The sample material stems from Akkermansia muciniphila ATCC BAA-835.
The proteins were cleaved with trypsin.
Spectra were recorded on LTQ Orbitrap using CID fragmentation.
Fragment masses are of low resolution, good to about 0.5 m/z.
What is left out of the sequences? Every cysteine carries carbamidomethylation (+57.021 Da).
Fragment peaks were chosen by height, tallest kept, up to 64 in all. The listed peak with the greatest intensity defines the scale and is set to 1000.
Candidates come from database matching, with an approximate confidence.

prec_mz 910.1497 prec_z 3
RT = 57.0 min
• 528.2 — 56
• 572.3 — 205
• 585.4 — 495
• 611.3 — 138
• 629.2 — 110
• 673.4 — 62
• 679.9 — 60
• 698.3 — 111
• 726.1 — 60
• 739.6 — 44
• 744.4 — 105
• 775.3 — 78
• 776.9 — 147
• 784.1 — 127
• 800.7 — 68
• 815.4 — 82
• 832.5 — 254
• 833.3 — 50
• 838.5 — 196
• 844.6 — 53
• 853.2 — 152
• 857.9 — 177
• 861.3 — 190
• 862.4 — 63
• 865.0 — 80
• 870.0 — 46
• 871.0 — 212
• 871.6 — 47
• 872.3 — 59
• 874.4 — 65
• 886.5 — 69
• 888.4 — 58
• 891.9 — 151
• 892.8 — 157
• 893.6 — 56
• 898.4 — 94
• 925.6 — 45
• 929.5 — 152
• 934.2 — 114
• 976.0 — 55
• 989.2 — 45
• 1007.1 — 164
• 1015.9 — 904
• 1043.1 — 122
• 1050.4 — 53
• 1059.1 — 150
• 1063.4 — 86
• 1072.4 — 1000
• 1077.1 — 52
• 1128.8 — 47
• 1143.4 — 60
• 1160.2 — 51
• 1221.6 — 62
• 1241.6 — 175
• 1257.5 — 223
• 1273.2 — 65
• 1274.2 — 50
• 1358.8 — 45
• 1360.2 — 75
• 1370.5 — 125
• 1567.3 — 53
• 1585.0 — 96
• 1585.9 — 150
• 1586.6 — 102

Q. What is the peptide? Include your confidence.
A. ITPEGIFIEQLETNPGQYIPEALR (99%)

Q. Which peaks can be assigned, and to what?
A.
* 585.4 = y5
* 698.3 = y6
* 861.3 = y7
* 1143.4 = y10
* 572.3 = y10(2+)
* 1257.5 = y11
* 629.2 = y11(2+)
* 1358.8 = y12
* 679.9 = y12(2+)
* 744.4 = y13(2+)
* 865.0 = y15(2+)
* 929.5 = y16(2+)
* 611.3 = b6
* 1241.6 = b11
* 1370.5 = b12
* 1585.9 = b14
* 1015.9 = b18(2+)
* 1072.4 = b19(2+)
* 1050.4 = y18-18(2+)
* 853.2 = b8-18
* 1007.1 = b18-18(2+)
* 1063.4 = b19-18(2+)
* 862.4 = y7+i

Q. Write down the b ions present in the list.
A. b6, b11, b12, b14, b18 and b19.